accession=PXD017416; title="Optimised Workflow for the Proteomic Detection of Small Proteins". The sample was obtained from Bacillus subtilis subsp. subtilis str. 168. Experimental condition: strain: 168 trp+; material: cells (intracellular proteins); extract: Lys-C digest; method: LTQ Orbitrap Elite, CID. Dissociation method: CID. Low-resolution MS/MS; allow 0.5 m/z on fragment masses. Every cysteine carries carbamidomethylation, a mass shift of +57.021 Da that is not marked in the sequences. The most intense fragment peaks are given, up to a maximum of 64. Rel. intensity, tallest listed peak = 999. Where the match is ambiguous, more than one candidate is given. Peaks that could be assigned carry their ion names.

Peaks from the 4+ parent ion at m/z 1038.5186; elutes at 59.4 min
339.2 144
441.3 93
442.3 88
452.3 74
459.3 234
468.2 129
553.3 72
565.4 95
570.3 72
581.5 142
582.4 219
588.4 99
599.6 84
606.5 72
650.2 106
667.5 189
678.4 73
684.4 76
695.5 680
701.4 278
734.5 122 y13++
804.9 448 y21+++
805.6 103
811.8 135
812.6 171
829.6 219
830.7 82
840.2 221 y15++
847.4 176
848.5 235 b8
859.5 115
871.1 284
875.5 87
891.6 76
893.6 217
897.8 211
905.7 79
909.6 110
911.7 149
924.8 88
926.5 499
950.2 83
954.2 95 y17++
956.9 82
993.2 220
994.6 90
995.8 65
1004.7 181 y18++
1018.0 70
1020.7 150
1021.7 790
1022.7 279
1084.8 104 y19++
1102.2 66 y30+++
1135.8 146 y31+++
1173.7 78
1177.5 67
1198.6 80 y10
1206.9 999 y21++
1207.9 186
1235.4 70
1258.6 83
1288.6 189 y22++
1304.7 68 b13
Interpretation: STLFNAITQAGAESANYPFCTIDPNVGIVEVPDDRLQK
Estimated probability: 0.90
Modified residues: only the fixed ones
Share of listed intensity explained: 27%
Bonds covered: 11 of 37
Measured neutral mass: 4150.045 Da
Residues whose order the peaks leave open: S1-I7, Q9-E13, S14-N16, P18-F19, I22-D23, P24-N25, V26-I28, V29-K38